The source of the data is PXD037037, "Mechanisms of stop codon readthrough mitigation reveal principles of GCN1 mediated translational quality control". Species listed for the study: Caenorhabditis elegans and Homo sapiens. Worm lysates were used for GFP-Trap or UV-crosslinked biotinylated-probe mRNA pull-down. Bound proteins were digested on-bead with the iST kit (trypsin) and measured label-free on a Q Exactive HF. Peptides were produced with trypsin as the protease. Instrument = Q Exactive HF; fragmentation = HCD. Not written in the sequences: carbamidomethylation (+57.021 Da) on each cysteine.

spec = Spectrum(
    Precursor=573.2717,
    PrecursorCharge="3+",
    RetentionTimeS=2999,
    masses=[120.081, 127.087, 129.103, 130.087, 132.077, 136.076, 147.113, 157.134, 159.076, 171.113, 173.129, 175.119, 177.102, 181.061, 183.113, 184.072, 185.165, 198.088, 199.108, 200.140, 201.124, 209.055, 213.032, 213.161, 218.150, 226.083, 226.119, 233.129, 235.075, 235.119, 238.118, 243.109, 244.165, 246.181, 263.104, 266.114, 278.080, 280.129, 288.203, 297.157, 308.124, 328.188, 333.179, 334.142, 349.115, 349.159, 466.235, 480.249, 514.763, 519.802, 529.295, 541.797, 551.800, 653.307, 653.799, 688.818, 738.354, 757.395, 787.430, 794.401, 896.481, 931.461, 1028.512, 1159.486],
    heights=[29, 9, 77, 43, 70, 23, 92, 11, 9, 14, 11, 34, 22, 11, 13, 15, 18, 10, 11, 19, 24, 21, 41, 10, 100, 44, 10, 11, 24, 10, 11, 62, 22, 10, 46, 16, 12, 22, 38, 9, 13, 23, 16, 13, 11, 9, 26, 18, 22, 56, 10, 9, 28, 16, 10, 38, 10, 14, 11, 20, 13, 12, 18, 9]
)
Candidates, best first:
1. NQVAM(+31.99)NPHNTVFDAK (0.90)
Calculated monoisotopic mass: 1716.7890 Da; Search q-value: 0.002; Protein: Heat shock protein hsp-1 (hsp-1, P09446); Measured neutral mass: 1716.793 Da; Order taken from the database: N1-Q2, M5-N6, N9-V11
Peak assignments:
- 120.081: imm F
- 129.103: y1-H2O
- 130.087: y1-NH3
- 147.113: y1
- 200.140: y2-H2O
- 201.124: y2-NH3
- 218.150: y2
- 226.083: b2-NH3
- 243.109: b2
- 333.179: y3
- 334.142: int. VAM(+31.99)
- 349.115: int. AM(+31.99)N
- 466.235: y8^2
- 480.249: y4
- 514.763: y9^2
- 653.307: y11^2
- 688.818: y12^2
- 738.354: y13^2
- 794.401: y7
- 931.461: y8
- 1028.512: y9